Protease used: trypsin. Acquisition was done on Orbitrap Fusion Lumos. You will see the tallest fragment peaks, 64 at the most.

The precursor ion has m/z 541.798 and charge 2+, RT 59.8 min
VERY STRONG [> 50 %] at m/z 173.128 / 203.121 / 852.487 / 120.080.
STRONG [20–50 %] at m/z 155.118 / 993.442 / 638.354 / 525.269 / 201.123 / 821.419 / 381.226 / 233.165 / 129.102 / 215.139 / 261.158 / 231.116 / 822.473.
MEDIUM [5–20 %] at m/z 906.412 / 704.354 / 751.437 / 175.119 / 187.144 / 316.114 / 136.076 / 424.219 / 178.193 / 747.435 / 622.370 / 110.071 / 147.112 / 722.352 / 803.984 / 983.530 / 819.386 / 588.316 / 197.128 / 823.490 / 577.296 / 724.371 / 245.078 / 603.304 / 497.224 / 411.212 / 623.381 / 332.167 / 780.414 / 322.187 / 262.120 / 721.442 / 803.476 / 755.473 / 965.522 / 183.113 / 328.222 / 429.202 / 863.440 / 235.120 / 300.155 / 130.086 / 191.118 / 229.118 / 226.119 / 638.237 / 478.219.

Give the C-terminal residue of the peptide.
It is lysine (K).

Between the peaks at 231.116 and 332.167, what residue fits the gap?
Measured gap 101.051 versus residue mass 101.048: a match to threonine (T).

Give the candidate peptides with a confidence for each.
VMTLITYNK
ID confidence: confident, 99%
Not ruled out: none close

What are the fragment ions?
203.12: a2, 852.49: y7, 638.35: y5, 525.27: y4, 129.10: y1-H2O, 261.16: y2, 231.12: b2, 751.44: y6, 136.08: immonium Y, 424.22: y3, 147.11: y1, 983.53: y8, 332.17: b3, 965.52: y8-H2O, 328.22: int TLI, 130.09: y1-NH3
Looks chimeric with: SLEDALSSDTSGHFR [z=3] - 175.12: y1, 201.12: b2, 322.19: y2, 603.30: y5, 704.35: y6, 906.41: y8, 993.44: y9